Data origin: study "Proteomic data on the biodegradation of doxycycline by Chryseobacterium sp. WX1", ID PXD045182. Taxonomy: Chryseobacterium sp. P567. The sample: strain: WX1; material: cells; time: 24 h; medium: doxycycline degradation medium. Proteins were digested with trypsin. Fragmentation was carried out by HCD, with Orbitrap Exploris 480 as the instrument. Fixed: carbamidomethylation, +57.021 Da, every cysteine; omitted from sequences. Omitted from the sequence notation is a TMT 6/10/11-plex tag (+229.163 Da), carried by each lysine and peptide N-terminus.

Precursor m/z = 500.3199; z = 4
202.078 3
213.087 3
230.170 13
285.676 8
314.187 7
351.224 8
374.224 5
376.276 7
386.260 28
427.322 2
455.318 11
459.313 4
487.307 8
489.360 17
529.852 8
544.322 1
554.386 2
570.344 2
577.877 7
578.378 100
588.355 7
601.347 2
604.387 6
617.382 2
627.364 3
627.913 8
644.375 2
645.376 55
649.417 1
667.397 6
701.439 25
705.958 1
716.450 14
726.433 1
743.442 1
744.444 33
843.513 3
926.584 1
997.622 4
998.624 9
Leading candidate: SGLTGVVPKPDLK
ID confidence: 99%
Monoisotopic mass: 1997.2493 Da | Intensity explained: 83% | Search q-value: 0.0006
Peak annotations:
578.378 y6 2+
645.376 b5
744.444 b6
701.439 y4
489.360 y2
716.450 a6
230.170 whole tag
455.318 PK internal
529.852 y5 2+
627.913 y7 2+
351.224 y4 2+
487.307 b3
588.355 b4
376.276 y1
667.397 PKPD internal
604.387 y3
374.224 b2
459.313 a3
213.087 PD internal
627.364 b5-H2O
843.513 b7
570.344 b4-H2O
427.322 PK-CO internal
617.382 a5
554.386 VPK internal
705.958 y9 2+
649.417 b9 2+
726.433 b6-H2O